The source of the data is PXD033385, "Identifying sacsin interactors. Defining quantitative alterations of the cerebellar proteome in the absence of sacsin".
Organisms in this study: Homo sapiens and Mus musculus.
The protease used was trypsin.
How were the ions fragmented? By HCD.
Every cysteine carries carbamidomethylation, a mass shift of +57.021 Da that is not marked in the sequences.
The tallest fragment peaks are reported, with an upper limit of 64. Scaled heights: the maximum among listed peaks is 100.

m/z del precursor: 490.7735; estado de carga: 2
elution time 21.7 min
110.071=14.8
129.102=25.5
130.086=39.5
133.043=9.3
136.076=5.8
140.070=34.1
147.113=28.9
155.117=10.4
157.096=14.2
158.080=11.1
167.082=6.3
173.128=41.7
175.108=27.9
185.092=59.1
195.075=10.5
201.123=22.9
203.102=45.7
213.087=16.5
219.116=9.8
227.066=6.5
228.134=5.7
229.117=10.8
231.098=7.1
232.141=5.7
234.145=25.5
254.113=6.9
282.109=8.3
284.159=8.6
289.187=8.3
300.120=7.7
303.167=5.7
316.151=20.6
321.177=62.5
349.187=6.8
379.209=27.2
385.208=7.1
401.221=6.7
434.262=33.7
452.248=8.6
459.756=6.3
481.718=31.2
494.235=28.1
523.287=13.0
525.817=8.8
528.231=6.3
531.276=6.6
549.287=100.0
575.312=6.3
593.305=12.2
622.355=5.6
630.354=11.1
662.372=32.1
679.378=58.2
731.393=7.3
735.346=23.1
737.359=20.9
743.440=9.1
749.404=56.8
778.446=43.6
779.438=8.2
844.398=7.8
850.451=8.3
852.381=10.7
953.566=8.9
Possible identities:
* TTVGVAYAAK [99%]
Molecular formula: C44H73N11O14; Calculated monoisotopic mass: 979.5338 Da; Precursor mass error: -1.4 ppm; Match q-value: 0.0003; Observed mass: 979.532 Da; Residues the ladder does not order: none
Assignments: y1-H2O 129.102, y1-NH3 130.086, Y immonium 136.076, y1 147.113, a2 175.108, b2-H2O 185.092, y2-NH3 201.123, b2 203.102, int(GVA) 228.134, b3-H2O 284.159, y3 289.187, y6-NH3++ 303.167, y4 452.248, y5 523.287, y6 622.355, y7 679.378, y8 778.446